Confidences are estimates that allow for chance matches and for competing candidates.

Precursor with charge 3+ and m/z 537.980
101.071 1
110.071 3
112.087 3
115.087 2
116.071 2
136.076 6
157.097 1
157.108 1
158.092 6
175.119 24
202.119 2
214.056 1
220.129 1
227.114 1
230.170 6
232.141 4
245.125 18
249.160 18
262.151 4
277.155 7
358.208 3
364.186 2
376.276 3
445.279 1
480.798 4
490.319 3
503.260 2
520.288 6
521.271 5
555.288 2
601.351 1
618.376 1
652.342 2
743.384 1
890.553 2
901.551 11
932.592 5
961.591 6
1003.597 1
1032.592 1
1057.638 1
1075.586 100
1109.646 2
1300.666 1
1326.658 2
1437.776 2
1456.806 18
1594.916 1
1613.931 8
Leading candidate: (+229.16)-SK(+229.16)ASGAPPPEGR (0.90)
Modifications: a TMT 6/10/11-plex tag on the N-terminus and a TMT 6/10/11-plex tag on K2 | Chemical formula: C64[13C]8H120N18[15N]2O21 | Calculated mass: 1610.9146 Da | Backbone bonds with an ion: 5 of 11 | Taxon: Homo sapiens | Measured neutral mass: 1610.918 Da | Order not fixed by the main ion series: S1-G5, P8-E10
What each peak is: y_1 at 175.119, cleaved tag at 230.170, y_1-NH3 at 158.092, b_6 2+ at 480.798, y_2 at 232.141, immonium R-NH3 at 112.087, y_6 at 652.342, y_5 at 555.288, b_5 2+ at 445.279, b_7 at 1057.638, y_1-H2O at 157.108

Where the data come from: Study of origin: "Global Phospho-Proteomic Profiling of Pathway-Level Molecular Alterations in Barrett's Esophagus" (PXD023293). Derived from Homo sapiens. Sample conditions: material: esophageal biopsy; multiplexed: Barrett's esophagus, paired adjacent normal and non-Barrett's control biopsies. Digest: trypsin. Instrument = Q Exactive HF-X. Multiply charged fragments may be listed at their singly charged m/z, since the data were charge-deconvoluted.